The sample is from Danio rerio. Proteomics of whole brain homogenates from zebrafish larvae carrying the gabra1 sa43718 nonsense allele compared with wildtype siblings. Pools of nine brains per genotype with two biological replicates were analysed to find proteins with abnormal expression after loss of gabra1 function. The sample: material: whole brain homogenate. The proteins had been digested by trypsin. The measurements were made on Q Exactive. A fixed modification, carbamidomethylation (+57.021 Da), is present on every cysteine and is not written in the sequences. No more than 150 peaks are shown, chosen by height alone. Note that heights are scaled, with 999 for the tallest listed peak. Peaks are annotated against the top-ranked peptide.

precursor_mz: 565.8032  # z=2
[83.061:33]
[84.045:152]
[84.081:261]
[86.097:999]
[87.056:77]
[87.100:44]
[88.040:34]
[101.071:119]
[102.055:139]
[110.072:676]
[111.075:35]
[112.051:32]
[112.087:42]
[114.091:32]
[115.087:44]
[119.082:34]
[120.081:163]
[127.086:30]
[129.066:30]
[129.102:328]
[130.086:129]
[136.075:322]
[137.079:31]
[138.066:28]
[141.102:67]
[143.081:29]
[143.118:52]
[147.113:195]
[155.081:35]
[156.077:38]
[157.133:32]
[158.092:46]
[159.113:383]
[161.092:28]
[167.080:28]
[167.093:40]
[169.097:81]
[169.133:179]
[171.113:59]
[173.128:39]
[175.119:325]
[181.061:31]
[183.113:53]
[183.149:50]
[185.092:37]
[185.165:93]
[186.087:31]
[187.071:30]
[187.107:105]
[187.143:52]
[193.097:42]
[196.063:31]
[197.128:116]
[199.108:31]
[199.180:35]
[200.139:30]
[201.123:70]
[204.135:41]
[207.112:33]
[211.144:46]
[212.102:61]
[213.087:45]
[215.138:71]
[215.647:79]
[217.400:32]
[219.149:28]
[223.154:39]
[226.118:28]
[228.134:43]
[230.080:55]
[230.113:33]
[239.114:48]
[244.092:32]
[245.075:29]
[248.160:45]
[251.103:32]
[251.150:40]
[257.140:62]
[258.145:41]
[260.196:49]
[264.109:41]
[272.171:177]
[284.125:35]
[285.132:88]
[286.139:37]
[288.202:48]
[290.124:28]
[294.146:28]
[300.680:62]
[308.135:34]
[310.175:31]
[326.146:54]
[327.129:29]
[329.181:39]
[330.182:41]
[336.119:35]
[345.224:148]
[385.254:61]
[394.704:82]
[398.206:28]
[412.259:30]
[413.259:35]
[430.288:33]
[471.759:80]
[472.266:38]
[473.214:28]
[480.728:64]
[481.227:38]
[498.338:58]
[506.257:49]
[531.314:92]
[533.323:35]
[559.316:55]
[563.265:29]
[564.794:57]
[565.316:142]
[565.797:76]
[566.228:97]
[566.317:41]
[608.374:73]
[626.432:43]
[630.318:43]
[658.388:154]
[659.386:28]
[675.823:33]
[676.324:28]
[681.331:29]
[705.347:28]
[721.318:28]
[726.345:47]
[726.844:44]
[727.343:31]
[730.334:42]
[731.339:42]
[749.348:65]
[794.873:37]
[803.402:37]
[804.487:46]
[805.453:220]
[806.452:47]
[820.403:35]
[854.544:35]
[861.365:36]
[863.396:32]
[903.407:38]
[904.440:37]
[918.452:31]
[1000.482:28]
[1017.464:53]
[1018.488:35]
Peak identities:
- y1 +R, 175.119
- y2 +L, 288.202
- y3 +G, 345.224
- y5 +VD, 559.316
- y6 +V, 658.388
- y7 +F, 805.453
- y8^2+ +H, 471.759
- b3 +STH, 326.146
- b4 +F, 473.214
- y1-17, 158.092
- b3-18, 308.135
- a2, 161.092
- precursor^2+, 565.797
- int. DGL, 286.139
- imm(L/I), 86.097
- imm(D), 88.040
- imm(H), 110.072
- imm(R-17), 112.087
- imm(F), 120.081
- imm(L/I) 13C, 87.100
- imm(H) 13C, 111.075
- y6 13C, 659.386
- y7 13C, 806.452
Potential peptides:
1. STHFVVDGLR | 99%
Elemental formula: C50H79N15O15; Calculated monoisotopic mass: 1129.5880 Da; Intensity explained: 31%; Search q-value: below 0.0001; Source protein: Titin isoform X1 (ttn.2, A0AC58GHF7); Residues the ladder does not order: S1-T2, V6-D7